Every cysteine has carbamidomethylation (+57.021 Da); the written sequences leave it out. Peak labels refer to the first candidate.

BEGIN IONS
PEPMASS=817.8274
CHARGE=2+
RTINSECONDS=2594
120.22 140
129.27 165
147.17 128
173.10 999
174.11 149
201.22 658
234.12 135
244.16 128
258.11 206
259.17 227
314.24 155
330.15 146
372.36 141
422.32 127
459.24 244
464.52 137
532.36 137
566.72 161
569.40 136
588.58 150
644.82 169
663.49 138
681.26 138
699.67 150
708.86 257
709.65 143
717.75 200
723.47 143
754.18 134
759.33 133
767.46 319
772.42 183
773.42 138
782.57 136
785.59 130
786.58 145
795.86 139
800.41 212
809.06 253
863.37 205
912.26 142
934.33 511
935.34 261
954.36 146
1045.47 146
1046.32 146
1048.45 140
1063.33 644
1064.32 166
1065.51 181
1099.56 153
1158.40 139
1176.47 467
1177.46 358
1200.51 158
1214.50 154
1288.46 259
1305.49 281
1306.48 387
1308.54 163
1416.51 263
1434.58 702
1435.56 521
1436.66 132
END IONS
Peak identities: {"147.17": "y1", "422.32": "y3", "681.26": "y6", "912.26": "y8", "1063.33": "y9", "532.36": "y9++", "1176.47": "y10", "1305.49": "y11", "1434.58": "y12", "717.75": "y12++", "767.46": "y13++", "201.22": "b2", "330.15": "b3", "459.24": "b4", "723.47": "b6", "954.36": "b8", "244.16": "y2-H2O", "1046.32": "y9-NH3", "1288.46": "y11-NH3", "1416.51": "y12-H2O", "173.10": "a2", "809.06": "parent-H2O++", "1064.32": "y9 iso1", "1177.46": "y10 iso1", "1435.56": "y12 iso1"}
Potential peptides:
  TVEEIEACMAGCDK with a sodium ion in place of a proton (+21.982 Da) (unlocalised) 0.90
Source protein: Xaa-Pro dipeptidase (PEPD, P12955)
Location: 471-484
Organism: Homo sapiens
Observed mass: 1633.640 Da

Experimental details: The analysed material came from Homo sapiens. Digested with trypsin. Peptides were fragmented with HCD and the spectra were recorded on Orbitrap Fusion. Low-resolution MS/MS; allow 0.5 m/z on fragment masses.